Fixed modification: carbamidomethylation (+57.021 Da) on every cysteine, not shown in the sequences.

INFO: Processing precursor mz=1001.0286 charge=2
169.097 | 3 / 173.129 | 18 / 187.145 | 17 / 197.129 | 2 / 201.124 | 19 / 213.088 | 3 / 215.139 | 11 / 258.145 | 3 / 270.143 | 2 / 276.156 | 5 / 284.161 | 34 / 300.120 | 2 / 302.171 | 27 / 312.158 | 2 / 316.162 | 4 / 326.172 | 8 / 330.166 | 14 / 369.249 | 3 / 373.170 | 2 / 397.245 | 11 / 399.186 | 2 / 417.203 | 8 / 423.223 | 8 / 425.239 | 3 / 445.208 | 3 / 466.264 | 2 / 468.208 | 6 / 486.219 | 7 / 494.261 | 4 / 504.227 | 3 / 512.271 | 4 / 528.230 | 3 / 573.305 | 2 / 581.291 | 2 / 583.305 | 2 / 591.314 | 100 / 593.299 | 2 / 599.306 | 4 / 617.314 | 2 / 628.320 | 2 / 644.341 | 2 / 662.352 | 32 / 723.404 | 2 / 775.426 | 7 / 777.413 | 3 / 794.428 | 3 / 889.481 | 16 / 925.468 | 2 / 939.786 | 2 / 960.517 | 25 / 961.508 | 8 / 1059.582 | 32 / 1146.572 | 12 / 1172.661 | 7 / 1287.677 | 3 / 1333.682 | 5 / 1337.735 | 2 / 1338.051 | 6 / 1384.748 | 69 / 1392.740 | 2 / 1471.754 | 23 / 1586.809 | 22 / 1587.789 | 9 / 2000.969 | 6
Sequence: SLTIDSPDIVANLAPAFEK [99%]
Molecular formula: C90H145N21O30
Monoisotopic mass: 2000.0466 Da
Bonds covered: 14 of 18
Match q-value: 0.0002
Source protein: F-actin-capping protein subunit alpha (BJF96_g2894, A0AA45ANG6)
Measured neutral mass: 2000.043 Da
Order not shown by the fragments: S1-L2, D5-S6, P7-D8, E18-K19
Peak assignments: 169.097 internal-AP, 173.129 a2, 187.145 internal-LT-CO, 197.129 internal-LT-H2O, 201.124 b2, 213.088 internal-PD, 215.139 internal-LT, 258.145 y2-H2O, 276.156 y2, 284.161 b3-H2O, 300.120 internal-DSP, 302.171 b3, 312.158 internal-TID-H2O, 326.172 internal-PDI, 330.166 internal-TID, 397.245 b4-H2O, 423.223 y3, 425.239 internal-PDIV, 445.208 internal-PAFE, 494.261 y4, 512.271 b5-H2O, 573.305 y5-H2O, 591.314 y5, 599.306 b6-H2O, 617.314 b6, 662.352 y6, 775.426 y7, 889.481 y8, 960.517 y9, 1059.582 y10, 1172.661 y11, 1384.748 y13, 1392.740 b14-H2O, 1586.809 y15

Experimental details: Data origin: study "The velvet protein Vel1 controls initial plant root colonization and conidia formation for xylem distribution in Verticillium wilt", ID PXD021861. organism=Verticillium dahliae JR2. Digest: trypsin. The measurements were made on Q Exactive HF. Note that fragments of known charge are reported as if singly charged.